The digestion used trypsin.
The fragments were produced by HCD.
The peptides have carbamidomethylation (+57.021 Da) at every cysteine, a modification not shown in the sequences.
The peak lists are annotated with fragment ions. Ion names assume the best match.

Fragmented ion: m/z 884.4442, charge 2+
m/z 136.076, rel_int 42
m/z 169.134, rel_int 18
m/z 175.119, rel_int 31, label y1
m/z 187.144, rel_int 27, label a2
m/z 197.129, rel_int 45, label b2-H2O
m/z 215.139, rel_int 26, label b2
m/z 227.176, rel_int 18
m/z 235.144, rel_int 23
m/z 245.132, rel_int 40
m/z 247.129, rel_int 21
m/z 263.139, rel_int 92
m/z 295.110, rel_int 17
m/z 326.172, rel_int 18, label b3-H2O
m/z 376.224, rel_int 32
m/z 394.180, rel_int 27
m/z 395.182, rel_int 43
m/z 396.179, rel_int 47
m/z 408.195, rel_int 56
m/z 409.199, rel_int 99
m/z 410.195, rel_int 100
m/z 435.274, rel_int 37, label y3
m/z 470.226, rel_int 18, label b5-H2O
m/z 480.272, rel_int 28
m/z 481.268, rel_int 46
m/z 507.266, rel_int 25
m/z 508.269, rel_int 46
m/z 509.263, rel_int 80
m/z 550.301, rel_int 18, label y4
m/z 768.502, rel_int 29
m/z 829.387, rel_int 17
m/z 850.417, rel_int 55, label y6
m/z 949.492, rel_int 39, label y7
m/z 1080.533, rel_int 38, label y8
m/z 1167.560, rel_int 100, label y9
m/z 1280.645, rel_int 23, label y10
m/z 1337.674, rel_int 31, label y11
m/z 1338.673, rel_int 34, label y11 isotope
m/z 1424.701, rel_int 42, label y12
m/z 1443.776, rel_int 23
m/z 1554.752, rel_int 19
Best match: LTESGLSMVNWDLFR
Assignment confidence: confident
Other contenders: nothing close
Mods: none
Elemental formula: C79H122N20O24S
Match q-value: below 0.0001
Residues whose order the peaks leave open: L1-T2, N10-W11, L13-F14